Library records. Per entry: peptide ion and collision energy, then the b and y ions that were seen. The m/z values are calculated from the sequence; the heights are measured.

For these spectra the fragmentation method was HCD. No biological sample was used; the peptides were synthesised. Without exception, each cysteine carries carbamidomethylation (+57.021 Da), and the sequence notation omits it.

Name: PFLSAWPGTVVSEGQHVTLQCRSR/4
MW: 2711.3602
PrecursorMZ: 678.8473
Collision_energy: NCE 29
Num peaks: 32
175.119 5 y1
245.128 36 b2
262.151 3 y2
358.213 17 b3
445.245 6 b4
447.898 3 y11(3+)
510.274 4 y8(2+)
516.282 16 b5
519.923 7 y13(3+)
552.946 9 y14(3+)
578.804 7 y9(2+)
585.969 4 y15(3+)
619.651 2 y16(3+)
642.833 4 y10(2+)
671.009 41 y18(3+)
671.344 85 y11(2+)
702.361 37 b6
733.036 12 y19(3+)
735.865 24 y12(2+)
779.381 100 y13(2+)
799.414 3 b7
819.425 4 y6
828.915 89 y14(2+)
856.435 7 b8
872.443 2 y23(3+)
878.450 31 y15(2+)
920.473 4 y7
928.973 13 y16(2+)
957.483 31 b9
957.484 31 y17(2+)
1006.011 56 y18(2+)
1056.551 5 b10

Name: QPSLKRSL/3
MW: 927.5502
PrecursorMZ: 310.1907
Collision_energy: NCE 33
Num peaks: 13
132.102 5 y1
219.134 4 y2
226.119 1 b2
252.169 9 y4(2+)
308.711 9 y5(2+)
352.227 20 y6(2+)
355.719 13 b6(2+)
375.235 45 y3
399.235 27 b7(2+)
400.753 5 y7(2+)
503.330 100 y4
616.414 19 y5
703.446 48 y6

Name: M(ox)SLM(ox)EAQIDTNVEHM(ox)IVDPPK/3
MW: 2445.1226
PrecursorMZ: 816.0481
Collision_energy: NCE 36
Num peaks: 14
147.113 8 y1
235.075 15 b2
244.166 38 y2
341.218 100 y3
348.159 15 b3
456.245 2 y4
495.194 3 b4
624.237 1 b5
668.398 1 y6
815.433 1 y7
823.332 1 b7
952.492 1 y8
1081.535 1 y9
1152.491 1 b10

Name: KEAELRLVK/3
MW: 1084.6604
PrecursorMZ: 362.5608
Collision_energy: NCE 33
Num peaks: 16
147.113 100 y1
246.181 11 y2
258.145 5 b2
314.729 14 y5(2+)
359.265 6 y3
364.208 27 b6(2+)
379.250 5 y6(2+)
414.769 19 y7(2+)
420.751 4 b7(2+)
470.285 57 b8(2+)
479.290 10 y8(2+)
515.366 18 y4
571.309 7 b5
628.450 42 y5
757.493 44 y6
828.530 34 y7

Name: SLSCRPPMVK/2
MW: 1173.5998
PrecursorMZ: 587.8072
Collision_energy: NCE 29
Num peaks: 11
147.113 99 y1
201.123 45 b2
246.181 35 y2
465.220 11 b8(2+)
487.749 44 y8(2+)
544.291 13 y9(2+)
571.327 28 y5
604.287 29 b5
929.433 70 b8
974.491 100 y8
1028.502 67 b9

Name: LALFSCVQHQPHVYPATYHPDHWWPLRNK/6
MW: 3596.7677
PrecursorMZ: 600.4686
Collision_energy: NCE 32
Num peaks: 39
131.081 1 y2(2+)
147.113 4 y1
185.128 44 b2
261.156 10 y2
298.213 4 b3
314.200 17 y5(2+)
407.240 3 y6(2+)
417.257 2 y3
450.235 2 y10(3+)
495.921 1 y11(3+)
530.341 7 y4
550.276 1 y12(3+)
568.809 8 y8(2+)
592.798 1 b10(2+)
626.323 1 y9(2+)
627.394 100 y5
639.988 5 y15(3+)
674.849 21 y10(2+)
694.343 4 y16(3+)
709.854 1 b12(2+)
727.366 3 y17(3+)
743.379 4 y11(2+)
773.052 1 y18(3+)
805.403 3 y19(3+)
813.473 14 y6
821.395 4 b21(3+)
824.910 2 y12(2+)
840.919 1 b14(2+)
875.434 3 y13(2+)
893.775 1 y21(3+)
910.953 3 y14(2+)
959.479 14 y15(2+)
999.552 4 y7
1023.485 2 b25(3+)
1041.011 7 y16(2+)
1090.545 1 y17(2+)
1136.611 4 y8
1207.601 3 y19(2+)
1348.691 4 y10